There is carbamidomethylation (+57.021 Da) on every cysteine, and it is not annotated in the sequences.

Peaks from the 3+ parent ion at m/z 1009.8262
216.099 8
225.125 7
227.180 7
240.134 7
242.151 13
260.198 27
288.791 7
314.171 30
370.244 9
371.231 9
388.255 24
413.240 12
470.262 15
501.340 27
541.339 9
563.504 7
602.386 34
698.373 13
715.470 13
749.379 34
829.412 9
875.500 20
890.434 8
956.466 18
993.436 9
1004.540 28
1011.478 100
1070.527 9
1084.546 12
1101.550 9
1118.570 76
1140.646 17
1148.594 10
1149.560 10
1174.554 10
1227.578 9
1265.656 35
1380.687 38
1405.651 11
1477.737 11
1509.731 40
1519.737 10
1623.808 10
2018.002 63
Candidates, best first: {"LAEVGVESGNYSQALEDFNECLTLQLK": "secure, 99%"}
Mods: only the fixed ones
Molecular formula: C131H207N33O47S
Calculated mass: 3026.4543 Da
Intensity explained: 49%
Protein: Nuclear autoantigenic sperm protein (nasp, F1QNE0)
Observed mass: 3026.457 Da
Order not shown by the fragments: L1-E3, V6-E7, S8-N10, Y11-A14, F18-N19, L26-K27
Identified fragments: 260.198 y2; 388.255 y3; 501.340 y4; 602.386 y5; 715.470 y6; 875.500 y7; 1004.540 y8; 1265.656 y10; 1380.687 y11; 1509.731 y12; 314.171 b3; 413.240 b4; 470.262 b5; 698.373 b7; 956.466 b10; 1405.651 b14; 370.244 y3-H2O; 371.231 y3-NH3; 1101.550 y9-NH3; 216.099 SQ internal; 242.151 LQ internal

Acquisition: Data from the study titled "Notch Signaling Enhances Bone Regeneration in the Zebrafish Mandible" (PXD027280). Organism of origin: Danio rerio. Sample details: material: regenerating mandible tissue. The peptides come from proteins digested with trypsin. Measurements were performed with Q Exactive HF as the instrument. Multiply charged fragments may be listed at their singly charged m/z, since the data were charge-deconvoluted.